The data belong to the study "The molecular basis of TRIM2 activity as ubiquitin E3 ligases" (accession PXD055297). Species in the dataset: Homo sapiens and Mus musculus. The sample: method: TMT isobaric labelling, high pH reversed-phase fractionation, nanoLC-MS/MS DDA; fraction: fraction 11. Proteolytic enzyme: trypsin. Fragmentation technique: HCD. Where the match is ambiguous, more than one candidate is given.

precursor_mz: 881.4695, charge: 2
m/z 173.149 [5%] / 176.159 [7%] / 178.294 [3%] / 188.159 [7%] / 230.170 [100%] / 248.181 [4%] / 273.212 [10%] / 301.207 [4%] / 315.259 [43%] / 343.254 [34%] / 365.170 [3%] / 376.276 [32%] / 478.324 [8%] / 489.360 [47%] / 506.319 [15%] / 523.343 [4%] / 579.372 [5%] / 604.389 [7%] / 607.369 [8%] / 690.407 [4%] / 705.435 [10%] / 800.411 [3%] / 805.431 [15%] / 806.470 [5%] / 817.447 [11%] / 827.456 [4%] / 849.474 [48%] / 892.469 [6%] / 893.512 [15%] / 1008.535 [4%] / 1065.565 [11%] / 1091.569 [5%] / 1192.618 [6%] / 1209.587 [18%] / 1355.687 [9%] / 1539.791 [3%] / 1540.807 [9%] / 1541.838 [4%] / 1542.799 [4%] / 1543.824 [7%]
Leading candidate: (tmt)-IYTM(ox)DSTTDIK(tmt)
Certainty: high
Modified residues: a TMT 6/10/11-plex tag on the N-terminus, oxidation on M4 and a TMT 6/10/11-plex tag on K11; Error: -1.6 ppm; Share of listed intensity explained: 79%; Cleavages seen: 9 of 10; Protein's organism: Mus musculus; Order not shown by the fragments: S6-T7
Annotation: 376.28 [y1]; 489.36 [y2]; 604.39 [y3]; 705.44 [y4]; 893.51 [y6]; 1008.54 [y7]; 343.25 [b1]; 506.32 [b2]; 607.37 [b3]; 1192.62 [y9-CH4SO]; 1355.69 [y10-CH4SO]; 690.41 [b4-CH4SO]; 805.43 [b5-CH4SO]; 1209.59 [b9-CH4SO]; 315.26 [a1]; 478.32 [a2]; 579.37 [a3]; 849.47 [prec-CH4SO^2+]; 230.17 [whole tag]